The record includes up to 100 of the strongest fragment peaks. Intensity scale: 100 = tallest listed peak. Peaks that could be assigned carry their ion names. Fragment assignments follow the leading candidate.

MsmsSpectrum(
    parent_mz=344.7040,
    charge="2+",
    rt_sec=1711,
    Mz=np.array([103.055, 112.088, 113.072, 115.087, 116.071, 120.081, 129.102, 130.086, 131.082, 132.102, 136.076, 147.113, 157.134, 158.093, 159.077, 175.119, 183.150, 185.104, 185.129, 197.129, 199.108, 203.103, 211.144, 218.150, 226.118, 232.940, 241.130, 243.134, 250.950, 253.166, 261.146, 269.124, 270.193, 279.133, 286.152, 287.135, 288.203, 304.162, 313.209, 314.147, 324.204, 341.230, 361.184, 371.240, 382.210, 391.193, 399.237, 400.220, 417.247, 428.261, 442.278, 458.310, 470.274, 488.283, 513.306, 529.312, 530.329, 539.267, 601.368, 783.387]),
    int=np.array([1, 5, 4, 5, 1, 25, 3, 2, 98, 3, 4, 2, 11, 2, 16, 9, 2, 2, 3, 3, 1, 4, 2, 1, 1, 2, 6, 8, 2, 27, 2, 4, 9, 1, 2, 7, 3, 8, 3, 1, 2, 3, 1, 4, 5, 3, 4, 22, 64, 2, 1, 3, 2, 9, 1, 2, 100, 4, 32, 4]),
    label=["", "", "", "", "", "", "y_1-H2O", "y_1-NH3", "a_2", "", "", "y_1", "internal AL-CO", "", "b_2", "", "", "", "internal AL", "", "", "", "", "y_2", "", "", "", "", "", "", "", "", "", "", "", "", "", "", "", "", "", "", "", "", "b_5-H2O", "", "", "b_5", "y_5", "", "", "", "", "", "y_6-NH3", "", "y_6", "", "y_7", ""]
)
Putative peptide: SALAGAAK
Chance of being right: 99%
Calculated monoisotopic mass: 687.3915 Da | Protein match: Peptidase MA superfamily protein (SAMN04487775_101356, A0A1I3I6I0) | Residues: 806-813 | Precursor neutral mass: 687.393 Da | Residues whose order the peaks leave open: A4-G5

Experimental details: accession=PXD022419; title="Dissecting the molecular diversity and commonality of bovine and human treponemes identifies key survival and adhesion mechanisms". The sample: material: cell pellet. Enzyme used for proteolysis: trypsin. The peptides were measured on Q Exactive.